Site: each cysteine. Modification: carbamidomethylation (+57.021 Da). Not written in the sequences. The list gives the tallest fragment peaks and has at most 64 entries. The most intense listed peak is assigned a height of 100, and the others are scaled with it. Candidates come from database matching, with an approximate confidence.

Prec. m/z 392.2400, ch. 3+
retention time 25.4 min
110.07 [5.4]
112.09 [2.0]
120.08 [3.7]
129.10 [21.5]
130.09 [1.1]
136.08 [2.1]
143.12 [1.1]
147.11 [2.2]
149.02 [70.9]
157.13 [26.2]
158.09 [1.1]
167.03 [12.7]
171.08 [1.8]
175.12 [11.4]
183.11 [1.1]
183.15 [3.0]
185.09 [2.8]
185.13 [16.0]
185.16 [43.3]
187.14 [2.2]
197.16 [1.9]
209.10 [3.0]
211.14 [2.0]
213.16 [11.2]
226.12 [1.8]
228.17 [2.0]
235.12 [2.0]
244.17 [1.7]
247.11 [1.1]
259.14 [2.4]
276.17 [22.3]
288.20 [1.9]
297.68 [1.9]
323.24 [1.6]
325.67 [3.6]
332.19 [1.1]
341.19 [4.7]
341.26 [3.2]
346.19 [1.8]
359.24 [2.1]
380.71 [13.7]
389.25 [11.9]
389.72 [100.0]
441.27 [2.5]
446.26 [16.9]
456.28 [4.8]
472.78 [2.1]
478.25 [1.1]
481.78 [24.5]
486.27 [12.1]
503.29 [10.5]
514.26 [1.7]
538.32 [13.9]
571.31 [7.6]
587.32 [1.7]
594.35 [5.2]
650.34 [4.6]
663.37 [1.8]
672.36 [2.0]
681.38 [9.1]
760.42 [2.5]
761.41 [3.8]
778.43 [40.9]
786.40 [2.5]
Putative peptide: VLALPSHRGPK - 99%
PTMs: none
Molecular formula: C53H91N17O13
Calculated mass: 1173.6982 Da
Mass error: -0.0 ppm
Share of listed intensity explained: 63%
Bond coverage: 8 of 10
Protein: RNA-binding protein 28 (RBM28, Q9NW13)
Position in protein: 670-680
Taxon: Homo sapiens
Order not shown by the fragments: H7-G9
Marked peaks:
ion	m/z
y7^2	389.72
a2	185.16
y7	778.43
int LA-28	157.13
y9^2	481.78
y1-18	129.10
y8^2	446.26
int LA	185.13
y10^2	538.32
y7-18^2	380.71
b2	213.16
y6	681.38
Imm-H	110.07
y5	594.35
y6^2	341.19
y7-17	761.41
int LP-28	183.15
int PS	185.09
y7-18	760.42
y1	147.11
y9-18^2	472.78
int LP	211.14
Imm-R-17	112.09
y5^2	297.68
y6-18	663.37
y2	244.17
int PSHR	478.25
y6-18^2	332.19
y1-17	130.09

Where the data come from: The sample material stems from Homo sapiens. Digest: trypsin. Precursors were fragmented using HCD.